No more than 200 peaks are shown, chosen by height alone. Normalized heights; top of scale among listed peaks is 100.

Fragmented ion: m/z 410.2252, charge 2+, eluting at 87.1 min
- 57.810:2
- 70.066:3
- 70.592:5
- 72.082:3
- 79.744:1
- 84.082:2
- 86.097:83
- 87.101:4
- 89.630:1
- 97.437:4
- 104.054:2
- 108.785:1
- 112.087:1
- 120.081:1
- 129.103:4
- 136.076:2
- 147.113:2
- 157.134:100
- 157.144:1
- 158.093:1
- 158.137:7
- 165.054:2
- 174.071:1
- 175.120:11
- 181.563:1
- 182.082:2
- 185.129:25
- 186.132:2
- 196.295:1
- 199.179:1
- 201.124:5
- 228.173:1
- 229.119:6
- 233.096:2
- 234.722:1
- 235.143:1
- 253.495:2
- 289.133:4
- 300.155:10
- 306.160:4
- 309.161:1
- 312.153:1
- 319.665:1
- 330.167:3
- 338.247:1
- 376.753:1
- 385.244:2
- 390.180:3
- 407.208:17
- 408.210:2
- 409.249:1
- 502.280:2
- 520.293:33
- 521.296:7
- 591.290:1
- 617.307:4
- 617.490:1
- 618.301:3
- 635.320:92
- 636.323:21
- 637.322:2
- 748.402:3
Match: ALDLTMR
Conf.: secure
Molecular formula: C34H62N10O11S; Intensity explained: 89%; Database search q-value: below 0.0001; Source protein: Cytochrome b-c1 complex subunit 7 (Uqcrb, Q9D855); Observed mass: 818.436 Da; Stretches of unproven order: none
Ions assigned:
86.097 → L/I immonium
87.101 → L/I immonium iso1
104.054 → M immonium
112.087 → R-NH3 immonium
157.134 → a_2
158.093 → y_1-NH3
158.137 → a_2 iso1
175.120 → y_1
185.129 → b_2
186.132 → b_2 iso1
201.124 → internal-LD-CO
229.119 → internal-LD
233.096 → internal-TM
289.133 → y_2-NH3
300.155 → b_3
306.160 → y_2
309.161 → y_5-H2O^2+
312.153 → internal-DLT-H2O
330.167 → internal-DLT
390.180 → y_3-NH3
407.208 → y_3
408.210 → y_3 iso1
502.280 → y_4-H2O
520.293 → y_4
521.296 → y_4 iso1
617.307 → y_5-H2O
635.320 → y_5
636.323 → y_5 iso1
637.322 → y_5 iso2
748.402 → y_6

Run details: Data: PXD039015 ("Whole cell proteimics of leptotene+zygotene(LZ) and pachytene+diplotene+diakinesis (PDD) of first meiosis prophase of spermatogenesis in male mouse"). The biological source of the sample is Mus musculus. The protein sample was treated with trypsin for digestion. The spectra come from Q Exactive Plus, and fragmentation was by HCD.